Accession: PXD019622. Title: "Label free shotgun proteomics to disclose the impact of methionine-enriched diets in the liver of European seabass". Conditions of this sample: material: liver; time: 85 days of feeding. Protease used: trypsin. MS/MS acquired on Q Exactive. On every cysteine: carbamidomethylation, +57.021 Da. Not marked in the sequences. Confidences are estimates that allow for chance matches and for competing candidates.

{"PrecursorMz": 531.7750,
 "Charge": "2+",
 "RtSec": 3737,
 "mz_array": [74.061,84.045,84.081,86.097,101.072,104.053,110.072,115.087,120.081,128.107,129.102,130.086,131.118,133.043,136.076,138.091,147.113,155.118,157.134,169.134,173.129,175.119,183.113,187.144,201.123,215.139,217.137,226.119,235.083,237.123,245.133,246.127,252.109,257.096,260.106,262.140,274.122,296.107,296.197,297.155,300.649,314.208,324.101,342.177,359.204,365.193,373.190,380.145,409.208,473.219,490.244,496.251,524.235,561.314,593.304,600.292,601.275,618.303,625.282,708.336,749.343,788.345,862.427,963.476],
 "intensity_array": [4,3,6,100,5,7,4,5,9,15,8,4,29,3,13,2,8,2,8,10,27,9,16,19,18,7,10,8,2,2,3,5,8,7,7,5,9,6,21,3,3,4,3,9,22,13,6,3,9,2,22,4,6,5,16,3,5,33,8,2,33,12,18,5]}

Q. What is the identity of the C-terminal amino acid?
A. R = arginine.

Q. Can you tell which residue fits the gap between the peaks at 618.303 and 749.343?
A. With a residue mass of 131.040, methionine (M) matches the gap of 131.040.

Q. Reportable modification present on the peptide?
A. Nope.

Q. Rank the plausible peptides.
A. VTLMQMPSR (prob. 99%)

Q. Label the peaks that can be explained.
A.
74.061 → immonium T
84.045 → immonium Q-17
86.097 → immonium L/I
101.072 → immonium Q
104.053 → immonium M
173.129 → a2
175.119 → y1
183.113 → b2-18
187.144 → internal TL-28
201.123 → b2
215.139 → internal TL
217.137 → internal LM-28
245.133 → internal LM
260.106 → internal MQ
296.197 → b3-18
300.649 → y5-18^2
314.208 → b3
342.177 → y3-17
359.204 → y3
373.190 → internal LMQ
473.219 → y4-17
490.244 → y4
600.292 → y5-18
601.275 → y5-17
618.303 → y5
749.343 → y6
862.427 → y7
963.476 → y8
Likely also present: LCYTDFDK, charge 2, m/z 531.23; its peaks: y1 147.113, y2 262.140, b2 274.122, y3 409.208, y4 524.235, y5 625.282, y6 788.345